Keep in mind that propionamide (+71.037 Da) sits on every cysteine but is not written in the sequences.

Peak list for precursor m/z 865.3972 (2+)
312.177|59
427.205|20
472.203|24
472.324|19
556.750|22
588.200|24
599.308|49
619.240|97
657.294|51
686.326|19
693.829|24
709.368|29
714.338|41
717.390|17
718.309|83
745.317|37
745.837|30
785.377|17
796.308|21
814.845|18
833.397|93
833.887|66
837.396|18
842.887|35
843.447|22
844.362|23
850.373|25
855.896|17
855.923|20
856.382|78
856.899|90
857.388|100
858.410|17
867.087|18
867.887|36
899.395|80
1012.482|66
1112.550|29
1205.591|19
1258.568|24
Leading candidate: DDLQM[Oxidation]VLNQTEDHR
Assignment confidence: 0.99
Competing matches: none
PTMs: oxidation on M5; Theoretical neutral mass: 1728.7737 Da; Error: +3.5 ppm; Intensity explained: 43%; Bonds covered: 8 of 13; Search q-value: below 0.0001; From protein: V-type proton ATPase 116 kDa subunit a 1 (ATP6V0A1, Q93050); Position in protein: 266-279; Residues the ladder does not order: D1-L3, N8-Q9, T10-E11, H13-R14
Marked peaks:
312.177,y2
427.205,y3
657.294,y5
899.395,y7
1012.482,y8
693.829,y11^2
472.203,b4
619.240,b5
718.309,b6
833.397,precursor-CH4SO^2
856.382,precursor-H2O^2

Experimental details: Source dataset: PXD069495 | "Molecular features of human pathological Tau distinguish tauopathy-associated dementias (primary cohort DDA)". Organism: Homo sapiens. Sample details: material: cerebral cortex; clinical group: chronic traumatic encephalopathy; extract: sarkosyl-insoluble fraction. Proteins were digested with trypsin. The instrument in this experiment was timsTOF Pro.